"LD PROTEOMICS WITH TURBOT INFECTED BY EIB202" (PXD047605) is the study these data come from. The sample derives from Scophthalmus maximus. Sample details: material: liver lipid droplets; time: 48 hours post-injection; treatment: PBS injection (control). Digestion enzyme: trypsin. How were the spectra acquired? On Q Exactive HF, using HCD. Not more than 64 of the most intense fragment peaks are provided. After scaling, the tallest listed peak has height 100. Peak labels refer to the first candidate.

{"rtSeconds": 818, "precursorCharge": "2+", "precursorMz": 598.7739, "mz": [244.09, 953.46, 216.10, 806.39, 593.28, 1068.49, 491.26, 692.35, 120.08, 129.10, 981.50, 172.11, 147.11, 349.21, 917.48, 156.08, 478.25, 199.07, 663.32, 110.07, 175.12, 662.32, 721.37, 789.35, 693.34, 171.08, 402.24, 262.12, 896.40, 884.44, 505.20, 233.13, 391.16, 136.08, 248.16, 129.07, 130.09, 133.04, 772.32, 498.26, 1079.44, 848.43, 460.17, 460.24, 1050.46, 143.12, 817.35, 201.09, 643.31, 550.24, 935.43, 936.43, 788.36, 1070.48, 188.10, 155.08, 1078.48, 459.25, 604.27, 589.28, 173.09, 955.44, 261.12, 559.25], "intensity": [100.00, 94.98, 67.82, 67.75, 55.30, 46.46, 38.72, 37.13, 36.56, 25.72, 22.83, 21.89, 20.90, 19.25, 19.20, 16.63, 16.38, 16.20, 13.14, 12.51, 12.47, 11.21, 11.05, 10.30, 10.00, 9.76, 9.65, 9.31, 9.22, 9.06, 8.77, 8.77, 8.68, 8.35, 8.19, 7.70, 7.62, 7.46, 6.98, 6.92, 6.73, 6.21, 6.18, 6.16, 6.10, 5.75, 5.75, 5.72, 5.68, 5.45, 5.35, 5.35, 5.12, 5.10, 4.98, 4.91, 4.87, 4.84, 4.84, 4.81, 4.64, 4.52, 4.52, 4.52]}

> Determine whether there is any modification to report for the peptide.
Yes, carbamidomethylation on the N-terminus.

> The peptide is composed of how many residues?
10 residues long.

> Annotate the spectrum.
147.11: y1, 248.16: y2, 349.21: y3, 478.25: y4, 593.28: y5, 692.35: y6, 806.39: y7, 953.46: y8, 1068.49: y9, 129.07: b1, 244.09: b2, 391.16: b3, 604.27: b5, 129.10: y1-H2O, 130.09: y1-NH3, 460.24: y4-H2O, 936.43: y8-NH3, 216.10: a2, 262.12: internal-FN, 120.08: imm F

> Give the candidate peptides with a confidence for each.
[+57.0215]-ADFNVDETTK (confidence 0.85)